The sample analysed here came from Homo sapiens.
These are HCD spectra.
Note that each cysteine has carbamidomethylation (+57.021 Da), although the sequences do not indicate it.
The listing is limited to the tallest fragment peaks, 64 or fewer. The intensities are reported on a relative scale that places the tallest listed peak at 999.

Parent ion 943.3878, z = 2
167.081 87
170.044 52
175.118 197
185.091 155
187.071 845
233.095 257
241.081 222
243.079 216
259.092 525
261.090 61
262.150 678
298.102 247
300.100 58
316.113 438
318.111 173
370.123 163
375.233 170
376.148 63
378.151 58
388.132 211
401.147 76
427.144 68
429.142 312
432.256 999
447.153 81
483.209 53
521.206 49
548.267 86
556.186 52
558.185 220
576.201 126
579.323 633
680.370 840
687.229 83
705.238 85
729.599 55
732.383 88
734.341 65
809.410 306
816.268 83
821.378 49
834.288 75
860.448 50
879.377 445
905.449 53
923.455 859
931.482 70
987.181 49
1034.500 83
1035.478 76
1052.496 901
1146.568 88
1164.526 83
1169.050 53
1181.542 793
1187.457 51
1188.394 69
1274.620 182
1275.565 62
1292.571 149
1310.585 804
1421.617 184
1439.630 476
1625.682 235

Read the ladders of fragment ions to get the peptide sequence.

The precursor appears at m/z 943.3878 with charge 2+; its neutral mass is 1884.761 Da.

y ladder from the C-terminus, baseline water + proton = 19.018:
y1 175.118: +156.100 = R
y2 262.150: +87.032 = S
y3 375.233: +113.083 = L/I
y4 432.256: +57.023 = G
y5 579.323: +147.067 = F
y6 680.370: +101.047 = T
y7 809.410: +129.040 = E
y8 923.455: +114.045 = N
y9 1052.496: +129.041 = E
y10 1181.542: +129.046 = E
y11 1310.585: +129.043 = E
y12 1439.630: +129.045 = E
y14 1625.682: +186.052 = a gap consistent with A + D, or E + G
Step from the final y ion to the whole peptide (MH+): 260.09 = a gap consistent with E + M

The b series is read from the N-terminus and starts from a proton (1.007):
b2 261.090: +260.083 = a gap consistent with E + M
b3 318.111: +57.021 = G
b4 447.153: +129.042 = E
b5 576.201: +129.048 = E
b6 705.238: +129.037 = E

Putting the steps together: {260.083}GEEEEENETFGLSR. This is not a full sequence. L stands for leucine or isoleucine, which have the same mass.

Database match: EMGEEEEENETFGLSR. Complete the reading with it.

260.083: EM, 260.083 by calculation
The whole peptide comes to 1884.768 Da, against 1884.761 measured.

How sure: 99%
Labelled peaks: 175.118 is y1; 187.071 is internal-GE; 233.095 is a2; 241.081 is internal-EE-H2O; 243.079 is b2-H2O; 259.092 is internal-EE; 261.090 is b2; 262.150 is y2; 298.102 is internal-GEE-H2O; 300.100 is b3-H2O; 316.113 is internal-GEE; 318.111 is b3; 370.123 is internal-EEE-H2O; 375.233 is y3; 388.132 is internal-EEE; 429.142 is b4-H2O; 432.256 is y4; 447.153 is b4; 558.185 is b5-H2O; 576.201 is b5; 579.323 is y5; 680.370 is y6; 687.229 is b6-H2O; 705.238 is b6; 809.410 is y7; 816.268 is b7-H2O; 905.449 is y8-H2O; 923.455 is y8; 1035.478 is y9-NH3; 1052.496 is y9; 1181.542 is y10; 1188.394 is b10-H2O; 1292.571 is y11-H2O; 1310.585 is y11; 1421.617 is y12-H2O; 1439.630 is y12; 1625.682 is y14